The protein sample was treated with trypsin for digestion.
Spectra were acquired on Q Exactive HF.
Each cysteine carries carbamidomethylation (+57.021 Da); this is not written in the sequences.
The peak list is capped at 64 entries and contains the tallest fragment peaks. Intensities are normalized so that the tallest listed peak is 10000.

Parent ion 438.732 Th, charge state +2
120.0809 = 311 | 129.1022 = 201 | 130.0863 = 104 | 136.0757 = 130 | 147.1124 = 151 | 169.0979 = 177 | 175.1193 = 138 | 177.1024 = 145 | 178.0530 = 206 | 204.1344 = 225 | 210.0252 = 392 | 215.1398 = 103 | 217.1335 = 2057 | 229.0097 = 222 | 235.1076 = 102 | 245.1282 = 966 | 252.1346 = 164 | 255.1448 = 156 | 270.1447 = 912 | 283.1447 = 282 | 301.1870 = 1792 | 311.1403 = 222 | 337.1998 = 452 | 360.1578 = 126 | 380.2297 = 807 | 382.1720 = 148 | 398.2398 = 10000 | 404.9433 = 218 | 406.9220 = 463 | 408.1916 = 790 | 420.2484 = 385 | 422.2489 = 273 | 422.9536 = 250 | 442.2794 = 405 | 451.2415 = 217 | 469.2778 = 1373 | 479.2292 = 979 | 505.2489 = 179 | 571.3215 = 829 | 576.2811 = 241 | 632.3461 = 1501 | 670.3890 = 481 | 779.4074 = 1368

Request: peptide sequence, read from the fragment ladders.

Charge 2+ and m/z 438.732 put the neutral mass of the precursor at 875.449 Da.

y fragments, read from the C-terminus, starting with one water and one proton (19.018):
y1 147.1124: +128.0946 = K
y2 204.1344: +57.0220 = G
y3 301.1870: +97.0526 = P
y4 398.2398: +97.0528 = P
y5 469.2778: +71.0380 = A
y6 632.3461: +163.0683 = Y
y7 779.4074: +147.0613 = F
Last y -> MH+ (whole peptide): 97.05 = P

b-ion series, N-terminus onward, starting at 1.007 (a proton):
b2 245.1282: +244.1209 = tentatively F + P, or L/I + M, order unknown
b3 408.1916: +163.0634 = Y
b4 479.2292: +71.0376 = A
b5 576.2811: +97.0519 = P
What is left from the last b ion to MH+ less water: 282.17 = a stretch that the mass alone does not identify

For the matched peptide, PFYAPPGK, the calculated mass is 875.454 Da.

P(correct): 0.90
Interpreted peaks: 398.2398 (y4), 217.1335 (a2), 301.1870 (y3), 632.3461 (y6), 469.2778 (y5), 779.4074 (y7), 479.2292 (b4), 245.1282 (b2), 380.2297 (y4-18), 408.1916 (b3), 120.0809 (imm F), 283.1447 (internal-FY-28), 576.2811 (b5), 204.1344 (y2), 311.1403 (internal-FY), 129.1022 (y1-18), 169.0979 (internal-AP), 252.1346 (internal-PPG), 147.1124 (y1), 136.0757 (imm Y), 130.0863 (y1-17), 235.1076 (internal-YA)